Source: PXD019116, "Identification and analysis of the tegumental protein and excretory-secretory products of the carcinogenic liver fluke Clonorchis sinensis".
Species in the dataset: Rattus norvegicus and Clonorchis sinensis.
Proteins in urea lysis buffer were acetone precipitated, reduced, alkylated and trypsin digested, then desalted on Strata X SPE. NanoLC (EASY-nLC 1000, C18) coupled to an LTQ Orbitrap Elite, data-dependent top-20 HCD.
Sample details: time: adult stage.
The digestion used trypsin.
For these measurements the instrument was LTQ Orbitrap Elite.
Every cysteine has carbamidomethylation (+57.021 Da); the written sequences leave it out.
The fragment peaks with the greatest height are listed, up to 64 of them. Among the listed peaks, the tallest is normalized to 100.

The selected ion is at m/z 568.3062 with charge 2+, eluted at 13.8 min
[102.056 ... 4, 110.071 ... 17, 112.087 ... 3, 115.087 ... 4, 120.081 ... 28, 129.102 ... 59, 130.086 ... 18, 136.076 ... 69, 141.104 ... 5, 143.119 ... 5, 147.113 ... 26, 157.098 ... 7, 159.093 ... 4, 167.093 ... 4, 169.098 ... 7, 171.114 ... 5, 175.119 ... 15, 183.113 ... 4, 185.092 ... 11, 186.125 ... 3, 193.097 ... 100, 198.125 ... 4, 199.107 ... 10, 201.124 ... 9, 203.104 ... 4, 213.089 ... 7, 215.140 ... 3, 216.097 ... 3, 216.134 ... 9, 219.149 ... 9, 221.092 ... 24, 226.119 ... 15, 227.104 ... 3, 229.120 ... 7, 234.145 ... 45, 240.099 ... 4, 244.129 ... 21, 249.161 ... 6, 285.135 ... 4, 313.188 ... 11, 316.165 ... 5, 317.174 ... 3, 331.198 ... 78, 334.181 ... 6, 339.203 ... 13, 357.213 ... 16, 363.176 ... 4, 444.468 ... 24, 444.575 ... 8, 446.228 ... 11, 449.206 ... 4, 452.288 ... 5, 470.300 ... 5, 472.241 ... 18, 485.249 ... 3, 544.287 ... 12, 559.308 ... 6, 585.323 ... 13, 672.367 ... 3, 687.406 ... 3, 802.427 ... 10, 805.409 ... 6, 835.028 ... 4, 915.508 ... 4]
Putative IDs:
* GYLDKLDPSK: very high, 99%
Mods: none
Chemical formula: C51H82N12O17
Theoretical neutral mass: 1134.5921 Da
Precursor error: +5.1 ppm
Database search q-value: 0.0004
Observed mass: 1134.598 Da
Stretches of unproven order: G1-Y2
Peak annotations:
129.102 → y1-H2O
130.086 → y1-NH3
136.076 → imm. Y
147.113 → y1
157.098 → PS-CO internal
185.092 → PS internal
193.097 → a2
201.124 → LD-CO internal
213.089 → DP internal
216.134 → y2-H2O
221.092 → b2
229.120 → LD internal
234.145 → y2
244.129 → DK internal
313.188 → y3-H2O
316.165 → b3-H2O
331.198 → y3
334.181 → b3
357.213 → LDK internal
446.228 → y4
449.206 → b4
470.300 → LDKL internal
472.241 → DKLD internal
559.308 → y5
672.367 → b6-H2O
687.406 → y6
802.427 → y7
805.409 → b7
915.508 → y8